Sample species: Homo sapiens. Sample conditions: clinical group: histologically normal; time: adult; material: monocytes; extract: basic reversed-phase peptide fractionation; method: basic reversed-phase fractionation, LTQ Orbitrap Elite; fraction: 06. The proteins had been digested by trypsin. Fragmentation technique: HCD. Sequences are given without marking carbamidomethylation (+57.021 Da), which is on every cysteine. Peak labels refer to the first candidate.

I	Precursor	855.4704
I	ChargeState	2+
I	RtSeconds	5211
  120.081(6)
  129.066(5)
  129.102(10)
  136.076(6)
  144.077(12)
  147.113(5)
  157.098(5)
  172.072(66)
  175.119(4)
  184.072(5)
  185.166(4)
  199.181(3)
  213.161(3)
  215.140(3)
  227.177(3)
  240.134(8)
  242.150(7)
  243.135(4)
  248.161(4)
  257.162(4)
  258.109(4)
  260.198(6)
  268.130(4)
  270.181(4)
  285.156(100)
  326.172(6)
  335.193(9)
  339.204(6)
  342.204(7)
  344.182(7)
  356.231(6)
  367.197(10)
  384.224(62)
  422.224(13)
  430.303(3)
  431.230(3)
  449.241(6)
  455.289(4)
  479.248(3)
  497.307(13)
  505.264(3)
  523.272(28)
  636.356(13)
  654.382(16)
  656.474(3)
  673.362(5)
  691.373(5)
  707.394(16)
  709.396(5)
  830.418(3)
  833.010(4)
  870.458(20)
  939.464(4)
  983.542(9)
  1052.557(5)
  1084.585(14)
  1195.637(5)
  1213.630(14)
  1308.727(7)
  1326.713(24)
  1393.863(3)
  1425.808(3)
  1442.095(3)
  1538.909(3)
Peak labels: y1 (147.113), y2 (248.161), y3 (335.193), y4 (422.224), y5 (523.272), y6 (636.356), y7 (707.394), y8 (870.458), y9 (983.542), y10 (1084.585), y11 (1213.630), y12 (1326.713), b1 (172.072), b2 (285.156), b3 (384.224), b4 (497.307), y1-H2O (129.102), y5-H2O (505.264), b2-NH3 (268.130), b3-NH3 (367.197), a1 (144.077), a2 (257.162), a3 (356.231), internal-LV-CO (185.166), internal-LV (213.161), internal-TL (215.140), internal-LE (243.135), internal-LET-H2O (326.172), internal-VLE (342.204), internal-LET (344.182), internal-TLYA (449.241), internal-LVLE (455.289), imm Y (136.076)
Putative peptide: [+43.0058]-QLVLETLYALTSSTK [very strong, 99%]
Error: +0.9 ppm; Bonds covered: 14 of 14; Protein's organism: Homo sapiens; Precursor neutral mass: 1708.926 Da